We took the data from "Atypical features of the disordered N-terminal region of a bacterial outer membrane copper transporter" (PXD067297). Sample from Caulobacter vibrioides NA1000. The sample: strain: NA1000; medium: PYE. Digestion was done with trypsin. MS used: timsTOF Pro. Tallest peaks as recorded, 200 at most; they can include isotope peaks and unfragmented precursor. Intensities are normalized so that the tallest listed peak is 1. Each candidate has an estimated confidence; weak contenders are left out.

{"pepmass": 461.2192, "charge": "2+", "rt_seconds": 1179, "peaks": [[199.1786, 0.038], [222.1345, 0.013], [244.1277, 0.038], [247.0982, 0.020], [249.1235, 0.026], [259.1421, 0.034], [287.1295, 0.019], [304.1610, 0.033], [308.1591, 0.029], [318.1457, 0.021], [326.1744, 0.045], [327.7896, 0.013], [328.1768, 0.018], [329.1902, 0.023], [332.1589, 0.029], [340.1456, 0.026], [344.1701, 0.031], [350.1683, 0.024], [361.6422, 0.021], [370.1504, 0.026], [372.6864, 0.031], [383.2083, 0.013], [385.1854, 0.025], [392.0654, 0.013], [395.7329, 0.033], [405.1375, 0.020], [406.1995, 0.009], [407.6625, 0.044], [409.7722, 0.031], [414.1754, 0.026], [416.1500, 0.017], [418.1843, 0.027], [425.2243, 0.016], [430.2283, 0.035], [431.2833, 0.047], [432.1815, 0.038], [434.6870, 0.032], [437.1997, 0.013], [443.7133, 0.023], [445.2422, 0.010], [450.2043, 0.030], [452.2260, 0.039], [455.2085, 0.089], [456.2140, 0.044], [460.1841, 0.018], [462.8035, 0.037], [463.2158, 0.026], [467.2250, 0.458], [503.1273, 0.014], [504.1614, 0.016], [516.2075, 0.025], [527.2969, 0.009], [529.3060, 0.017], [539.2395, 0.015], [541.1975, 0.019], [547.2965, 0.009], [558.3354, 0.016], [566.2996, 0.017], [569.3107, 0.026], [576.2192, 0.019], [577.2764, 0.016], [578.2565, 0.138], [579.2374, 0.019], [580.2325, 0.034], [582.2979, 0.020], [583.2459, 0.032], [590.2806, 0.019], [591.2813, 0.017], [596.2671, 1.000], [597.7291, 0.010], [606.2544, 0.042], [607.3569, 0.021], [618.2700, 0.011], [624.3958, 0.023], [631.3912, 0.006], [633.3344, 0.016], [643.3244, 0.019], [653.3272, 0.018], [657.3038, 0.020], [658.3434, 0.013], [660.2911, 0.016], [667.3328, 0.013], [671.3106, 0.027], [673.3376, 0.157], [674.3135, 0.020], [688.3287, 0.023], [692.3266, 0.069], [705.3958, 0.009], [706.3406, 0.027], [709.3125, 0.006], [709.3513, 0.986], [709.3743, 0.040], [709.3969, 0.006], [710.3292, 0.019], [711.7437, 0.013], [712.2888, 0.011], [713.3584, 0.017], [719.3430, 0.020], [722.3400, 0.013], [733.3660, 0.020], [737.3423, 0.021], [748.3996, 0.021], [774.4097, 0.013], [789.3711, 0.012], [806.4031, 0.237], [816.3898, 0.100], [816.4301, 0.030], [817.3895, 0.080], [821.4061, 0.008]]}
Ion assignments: y2 304.1610; y3 467.2250; y4 596.2671; y5 709.3513; y6 806.4031; b3 326.1744; b4 455.2085; b5 618.2700; y4-H2O 578.2565; y4-NH3 579.2374; y5-NH3 692.3266; y6-NH3 789.3711; b3-H2O 308.1591; b4-H2O 437.1997; a5 590.2806; LEY internal 406.1995; b4 isotope 456.2140
Match: DPLEYER
Match probability: 99%
Other contenders: nothing close
Modifications: none; Molecular formula: C40H60N10O15; Backbone bonds with an ion: 5 of 6; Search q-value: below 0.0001; Species: Caulobacter vibrioides; Measured neutral mass: 920.424 Da